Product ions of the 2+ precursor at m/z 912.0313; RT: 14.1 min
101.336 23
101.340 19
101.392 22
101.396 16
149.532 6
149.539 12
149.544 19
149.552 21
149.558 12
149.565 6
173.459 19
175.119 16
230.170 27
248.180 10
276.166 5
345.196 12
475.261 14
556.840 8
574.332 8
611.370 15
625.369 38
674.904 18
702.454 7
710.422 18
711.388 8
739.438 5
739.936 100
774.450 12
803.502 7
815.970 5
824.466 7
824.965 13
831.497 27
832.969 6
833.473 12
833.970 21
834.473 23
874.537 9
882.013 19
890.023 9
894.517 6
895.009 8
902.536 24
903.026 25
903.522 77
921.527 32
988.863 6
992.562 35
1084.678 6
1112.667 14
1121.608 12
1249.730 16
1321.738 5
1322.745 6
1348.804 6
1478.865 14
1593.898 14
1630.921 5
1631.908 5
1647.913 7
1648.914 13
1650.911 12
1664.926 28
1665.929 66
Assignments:
739.936  y11²⁺
903.522  prec-NH3²⁺
625.369  b7²⁺
992.562  y9
921.527  y8
230.170  whole tag
831.497  b3
903.026  prec-H2O²⁺
902.536  b4
674.904  b8²⁺
710.422  b9²⁺
175.119  y1
1249.730  b7
1478.865  y11
1112.667  b6
475.261  y4
824.965  b11²⁺
774.450  b10²⁺
1121.608  y10
345.196  b1
874.537  a4
711.388  y6
556.840  b6²⁺
574.332  y5
702.454  b2
803.502  a3
824.466  y7
1348.804  b8
1084.678  a6
1631.908  b11-NH3
815.970  b11-H2O²⁺
276.166  y2
1630.921  b11-H2O
Peptide matches:
1. [TMT6plex]-DK[TMT6plex]EAPLHVAQTR [0.99]
Modifications: a TMT 6/10/11-plex tag on the N-terminus and a TMT 6/10/11-plex tag on K2 | Bond coverage: 11 of 11 | Organism: Homo sapiens | Observed mass: 1822.048 Da | Order not fixed by the main ion series: none

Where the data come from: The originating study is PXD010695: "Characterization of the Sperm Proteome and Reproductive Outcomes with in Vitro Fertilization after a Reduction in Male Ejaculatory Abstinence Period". The sample comes from Homo sapiens. Protein digestion was performed with trypsin. MS/MS on Orbitrap Fusion, fragmentation by HCD.